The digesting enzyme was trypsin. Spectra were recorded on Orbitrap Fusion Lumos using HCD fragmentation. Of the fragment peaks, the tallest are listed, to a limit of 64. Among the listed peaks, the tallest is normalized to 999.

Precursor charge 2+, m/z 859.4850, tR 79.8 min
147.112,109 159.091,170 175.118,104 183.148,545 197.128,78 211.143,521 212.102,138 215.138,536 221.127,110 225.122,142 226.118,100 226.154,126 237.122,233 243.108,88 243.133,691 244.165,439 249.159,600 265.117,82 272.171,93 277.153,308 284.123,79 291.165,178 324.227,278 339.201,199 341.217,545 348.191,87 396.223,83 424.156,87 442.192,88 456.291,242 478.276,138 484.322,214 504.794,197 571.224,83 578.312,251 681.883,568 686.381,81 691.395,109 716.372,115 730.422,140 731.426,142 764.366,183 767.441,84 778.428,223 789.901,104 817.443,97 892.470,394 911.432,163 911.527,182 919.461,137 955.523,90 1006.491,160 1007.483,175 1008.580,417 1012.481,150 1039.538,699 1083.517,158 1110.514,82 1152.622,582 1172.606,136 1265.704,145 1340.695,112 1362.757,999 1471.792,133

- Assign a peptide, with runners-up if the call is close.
  1. ELIPLLFNSISTVSGK (high, 99%)

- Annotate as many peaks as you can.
  y13 (1362.757), y10 (1039.538), b2 (243.133), y11 (1152.622), y13^2+ (681.883), a2 (215.138), y9 (892.470), int(LIP) (324.227), y6 (578.312), y8 (778.428), y3 (291.165), y12 (1265.704), b2-18 (225.122), y1 (147.112), y7 (691.395)

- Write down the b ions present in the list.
  b2.

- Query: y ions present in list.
  y1, y3, y6, y7, y8, y9, y10, y11, y12 and y13.